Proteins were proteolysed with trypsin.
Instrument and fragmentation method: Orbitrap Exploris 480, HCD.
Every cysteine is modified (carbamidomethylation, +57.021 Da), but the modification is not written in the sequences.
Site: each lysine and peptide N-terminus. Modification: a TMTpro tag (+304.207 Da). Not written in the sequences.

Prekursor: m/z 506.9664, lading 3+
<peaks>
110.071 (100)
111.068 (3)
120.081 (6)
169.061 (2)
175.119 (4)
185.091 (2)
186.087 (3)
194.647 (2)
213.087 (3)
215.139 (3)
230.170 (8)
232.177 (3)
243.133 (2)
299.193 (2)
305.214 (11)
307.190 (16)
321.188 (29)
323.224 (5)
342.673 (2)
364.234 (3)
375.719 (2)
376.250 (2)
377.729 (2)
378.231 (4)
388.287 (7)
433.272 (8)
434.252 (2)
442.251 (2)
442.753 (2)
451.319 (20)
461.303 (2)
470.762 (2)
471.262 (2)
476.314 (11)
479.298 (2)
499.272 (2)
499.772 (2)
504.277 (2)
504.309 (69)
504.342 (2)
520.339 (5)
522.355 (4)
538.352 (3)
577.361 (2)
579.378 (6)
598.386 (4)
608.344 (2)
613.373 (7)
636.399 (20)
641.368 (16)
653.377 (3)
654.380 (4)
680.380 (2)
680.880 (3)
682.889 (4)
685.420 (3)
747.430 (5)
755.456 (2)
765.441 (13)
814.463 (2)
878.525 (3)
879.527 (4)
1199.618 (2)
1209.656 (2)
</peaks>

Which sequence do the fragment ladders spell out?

From precursor m/z 506.9664 and charge 3+, the neutral mass comes to 1517.877 Da.

y ions read from the C-terminal end; the starting point is water plus a proton (19.018):
y1 451.319: +432.301 = K(+304.21)
y2 522.355: +71.036 = A
y3 579.378: +57.023 = G
y4 636.399: +57.021 = G
y5 765.441: +129.042 = perhaps E
y6 878.525: +113.084 = L/I
From the last y ion to the intact peptide (MH+): 640.36 = an unresolved gap

Here is the b series, read from the N-terminus and starting from a proton (1.007):
b1 376.250: +375.243 = A with the terminal +304.21
b2 433.272: +57.022 = G
b3 504.309: +71.037 = A
b4 641.368: +137.059 = H

Combined: AGAHL<gap 129.042>GGAK. These steps give only the mass of each gap. Any L could be I.

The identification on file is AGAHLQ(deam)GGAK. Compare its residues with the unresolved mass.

129.042 Da is Q(deam), whose residues add up to 129.043.
Its calculated mass is 1517.881 Da, and the precursor gives 1517.877.

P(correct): 99%
Fragment ions:
ion	m/z
y1	451.32
y2	522.36
y3	579.38
y4	636.40
y5	765.44
y6	878.53
b1	376.25
b2	433.27
b3	504.31
b4	641.37
b4^2	321.19
b5^2	377.73
b6^2	442.25
b7^2	470.76
b8^2	499.27
y2-18	504.34
a3	476.31
a4	613.37
int GGA	186.09
int LQ(deam)-28	215.14
int LQ(deam)	243.13
immonium H	110.07
intact tag	305.21
b6^2 iso1	442.75
b7^2 iso1	471.26
b8^2 iso1	499.77
y6 iso1	879.53